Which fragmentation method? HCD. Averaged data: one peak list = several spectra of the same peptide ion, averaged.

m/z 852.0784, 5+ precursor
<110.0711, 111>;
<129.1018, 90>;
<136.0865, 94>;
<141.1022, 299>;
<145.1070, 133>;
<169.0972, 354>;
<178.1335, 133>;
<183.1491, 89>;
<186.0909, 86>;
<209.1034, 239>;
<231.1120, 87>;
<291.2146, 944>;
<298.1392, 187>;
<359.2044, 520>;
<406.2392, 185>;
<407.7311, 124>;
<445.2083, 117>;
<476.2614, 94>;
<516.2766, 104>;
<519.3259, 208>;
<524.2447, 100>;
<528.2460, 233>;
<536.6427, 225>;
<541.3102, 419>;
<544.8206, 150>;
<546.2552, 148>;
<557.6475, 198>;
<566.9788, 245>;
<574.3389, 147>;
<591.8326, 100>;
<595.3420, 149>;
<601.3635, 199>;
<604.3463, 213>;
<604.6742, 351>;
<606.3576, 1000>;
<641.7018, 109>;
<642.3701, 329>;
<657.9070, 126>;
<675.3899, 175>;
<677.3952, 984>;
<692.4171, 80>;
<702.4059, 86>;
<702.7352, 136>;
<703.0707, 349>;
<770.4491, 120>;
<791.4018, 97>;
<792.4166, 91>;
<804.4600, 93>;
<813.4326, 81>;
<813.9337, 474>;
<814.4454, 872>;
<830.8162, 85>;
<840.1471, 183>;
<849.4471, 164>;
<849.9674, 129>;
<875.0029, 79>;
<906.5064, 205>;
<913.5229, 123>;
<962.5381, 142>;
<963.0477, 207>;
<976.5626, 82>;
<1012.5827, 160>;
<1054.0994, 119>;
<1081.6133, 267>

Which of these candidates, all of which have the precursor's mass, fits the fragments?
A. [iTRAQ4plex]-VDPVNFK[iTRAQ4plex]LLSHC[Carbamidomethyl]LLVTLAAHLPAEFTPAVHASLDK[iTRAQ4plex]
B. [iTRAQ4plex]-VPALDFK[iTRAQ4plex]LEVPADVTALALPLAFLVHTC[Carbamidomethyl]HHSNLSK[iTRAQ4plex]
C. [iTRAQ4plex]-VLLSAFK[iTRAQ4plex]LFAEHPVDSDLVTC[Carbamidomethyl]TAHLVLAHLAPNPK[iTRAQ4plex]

A, which is [iTRAQ4plex]-VDPVNFK[iTRAQ4plex]LLSHC[Carbamidomethyl]LLVTLAAHLPAEFTPAVHASLDK[iTRAQ4plex]. Per candidate, the matched b and y ions number 24 for A, 2 for B and 1 for C.

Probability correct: 99%
Peaks accounted for: 606.36 [y4]; 677.40 [y5]; 291.21 [y1]; 814.45 [y14^2+ isotope]; 359.20 [b2]; 813.93 [y14^2+]; 541.31 [y9^2+]; 169.10 [int. PA]; 604.67 [b13^3+]; 642.37 [b14^3+]; 141.10 [int. PA-CO]; 1081.61 [y9]; 566.98 [b12^3+]; 209.10 [int. AH]; 519.33 [y3]; 963.05 [b14^2+]; 906.51 [b13^2+]; 601.36 [b8^2+]; 298.14 [int. PAE]; 406.24 [y2]; 675.39 [b15^3+]; 1012.58 [b15^2+]; 544.82 [b7^2+]; 546.26 [int. PAEFT]; 145.11 [cleaved tag]; 849.97 [b12^2+]; 657.91 [b9^2+]; 407.73 [y6^2+]; 913.52 [y7]; 770.45 [b18^3+]; 1054.10 [b16-H2O^2+]; 445.21 [int. PAEF]; 110.07 [H immonium]; 591.83 [y10^2+]; 476.26 [int. PAVHA]; 692.42 [b10-H2O^2+]